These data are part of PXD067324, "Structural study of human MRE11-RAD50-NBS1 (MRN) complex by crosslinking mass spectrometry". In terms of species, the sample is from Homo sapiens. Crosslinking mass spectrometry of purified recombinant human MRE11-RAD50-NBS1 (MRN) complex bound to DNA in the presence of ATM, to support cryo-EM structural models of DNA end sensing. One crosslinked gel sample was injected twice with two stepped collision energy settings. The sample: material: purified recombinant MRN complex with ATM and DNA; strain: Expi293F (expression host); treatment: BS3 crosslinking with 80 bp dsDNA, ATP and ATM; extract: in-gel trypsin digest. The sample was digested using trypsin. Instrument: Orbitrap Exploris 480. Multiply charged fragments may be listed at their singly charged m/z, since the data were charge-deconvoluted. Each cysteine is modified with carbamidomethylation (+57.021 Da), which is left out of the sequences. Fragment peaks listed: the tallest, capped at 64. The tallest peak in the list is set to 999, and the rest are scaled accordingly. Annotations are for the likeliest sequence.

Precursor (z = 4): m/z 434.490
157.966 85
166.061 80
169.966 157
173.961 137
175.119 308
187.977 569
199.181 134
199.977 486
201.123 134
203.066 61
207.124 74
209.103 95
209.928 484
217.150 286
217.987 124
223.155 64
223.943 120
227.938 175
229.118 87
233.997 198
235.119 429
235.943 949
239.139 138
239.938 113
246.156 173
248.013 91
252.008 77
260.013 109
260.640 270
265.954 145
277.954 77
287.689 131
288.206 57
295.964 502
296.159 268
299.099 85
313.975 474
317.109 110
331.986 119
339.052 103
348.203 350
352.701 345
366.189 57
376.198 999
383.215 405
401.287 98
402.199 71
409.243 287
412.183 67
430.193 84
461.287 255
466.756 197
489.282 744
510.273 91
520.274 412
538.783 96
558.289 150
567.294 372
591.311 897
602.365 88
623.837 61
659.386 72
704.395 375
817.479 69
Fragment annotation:
175.119,y1 +R
246.156,y2 +A
383.215,y3 +H
520.274,y4 +H
260.640,y4 2+
591.311,y5 +A
296.159,y5 2+
704.395,y6 +I
352.701,y6 2+
817.479,y7 +L
409.243,y7 2+
466.756,y8 2+ +D
510.273,y9 2+ +S
538.783,y10 2+ +G
567.294,y11 2+ +G
623.837,y12 2+ +I
239.139,b2 +[Formyl]-LP
376.198,b3 +H
489.282,b4 +I
602.365,b5 +I
659.386,b6 +G
366.189,y3-NH3
558.289,y11-H2O 2+
348.203,a3
461.287,a4
201.123,internal-DL-CO
203.066,internal-SD
207.124,internal-PH-CO
209.103,internal-AH
229.118,internal-DL
235.119,internal-PH
317.109,internal-GGSD
Peptide: [Formyl]-LPHIIGGSDLIAHHAR
Estimated confidence: more likely than not
Observed mass: 1733.931 Da